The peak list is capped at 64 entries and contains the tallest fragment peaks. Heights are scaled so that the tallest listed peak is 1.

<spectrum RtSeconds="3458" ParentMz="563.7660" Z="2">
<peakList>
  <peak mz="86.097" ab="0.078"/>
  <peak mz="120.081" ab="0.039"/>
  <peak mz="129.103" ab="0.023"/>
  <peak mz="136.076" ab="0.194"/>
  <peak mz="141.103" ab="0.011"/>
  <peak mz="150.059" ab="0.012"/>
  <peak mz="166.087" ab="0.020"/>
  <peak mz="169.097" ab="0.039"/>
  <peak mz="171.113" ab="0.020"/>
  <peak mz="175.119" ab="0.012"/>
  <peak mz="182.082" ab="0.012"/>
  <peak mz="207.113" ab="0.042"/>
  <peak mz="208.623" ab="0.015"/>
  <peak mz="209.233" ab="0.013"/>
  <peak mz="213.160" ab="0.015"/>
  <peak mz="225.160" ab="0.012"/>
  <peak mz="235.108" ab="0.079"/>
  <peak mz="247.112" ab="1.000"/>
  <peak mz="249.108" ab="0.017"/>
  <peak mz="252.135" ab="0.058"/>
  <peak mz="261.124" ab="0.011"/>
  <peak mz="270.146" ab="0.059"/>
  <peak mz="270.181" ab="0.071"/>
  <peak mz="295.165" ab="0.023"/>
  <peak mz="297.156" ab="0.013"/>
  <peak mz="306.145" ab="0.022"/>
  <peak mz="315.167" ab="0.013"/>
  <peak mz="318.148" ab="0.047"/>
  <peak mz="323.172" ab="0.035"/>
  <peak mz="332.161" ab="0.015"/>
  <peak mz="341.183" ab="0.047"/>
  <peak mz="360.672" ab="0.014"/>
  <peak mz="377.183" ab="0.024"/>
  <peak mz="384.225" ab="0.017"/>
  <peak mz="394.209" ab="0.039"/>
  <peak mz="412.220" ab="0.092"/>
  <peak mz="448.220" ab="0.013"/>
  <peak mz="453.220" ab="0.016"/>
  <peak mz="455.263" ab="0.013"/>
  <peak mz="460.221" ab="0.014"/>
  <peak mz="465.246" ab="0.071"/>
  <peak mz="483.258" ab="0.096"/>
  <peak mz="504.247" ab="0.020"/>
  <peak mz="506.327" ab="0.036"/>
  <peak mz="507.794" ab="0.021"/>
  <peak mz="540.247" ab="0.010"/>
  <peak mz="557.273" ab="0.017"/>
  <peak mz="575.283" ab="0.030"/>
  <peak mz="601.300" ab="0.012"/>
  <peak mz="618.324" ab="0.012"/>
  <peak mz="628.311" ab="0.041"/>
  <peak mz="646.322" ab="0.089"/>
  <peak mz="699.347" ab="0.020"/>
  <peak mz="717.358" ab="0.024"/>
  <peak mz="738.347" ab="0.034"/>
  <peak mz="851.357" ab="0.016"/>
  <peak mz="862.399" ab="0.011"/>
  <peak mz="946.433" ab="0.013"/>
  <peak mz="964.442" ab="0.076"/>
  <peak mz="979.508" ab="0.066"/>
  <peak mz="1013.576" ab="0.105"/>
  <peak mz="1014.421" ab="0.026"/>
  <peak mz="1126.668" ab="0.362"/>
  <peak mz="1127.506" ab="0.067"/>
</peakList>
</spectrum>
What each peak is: 150.059 is y1 +M | 247.112 is y2 +P | 318.148 is y3 +A | 460.221 is y5 +AA | 235.108 is b2 +YA | 738.347 is b7 | 207.113 is a2 | 141.103 is int(PA-CO) | 169.097 is int(PA) | 252.135 is int(PAT-H2O) | 261.124 is int(YP) | 270.146 is int(PAT) | 315.167 is int(ATAA) | 332.161 is int(AYP) | 341.183 is int(PATA) | 412.220 is int(PATAA) | 483.258 is int(PATAAA) | 136.076 is immonium Y
Candidate: YAYPATAAAPM (99%)
Molecular formula: C52H75N11O15S
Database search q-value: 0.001
Source protein: Probable ATP-dependent RNA helicase DDX5 (DDX5, P17844)
Taxon: Homo sapiens
Observed mass: 1125.517 Da

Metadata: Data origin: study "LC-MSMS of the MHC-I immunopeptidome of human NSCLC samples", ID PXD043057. The sample was taken from Homo sapiens. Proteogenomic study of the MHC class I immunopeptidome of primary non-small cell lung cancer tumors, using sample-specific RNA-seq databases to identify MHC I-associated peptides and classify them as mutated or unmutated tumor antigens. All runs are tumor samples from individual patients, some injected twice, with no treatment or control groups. Note that the peptides were measured with no protease digestion. Recorded on orbitrap.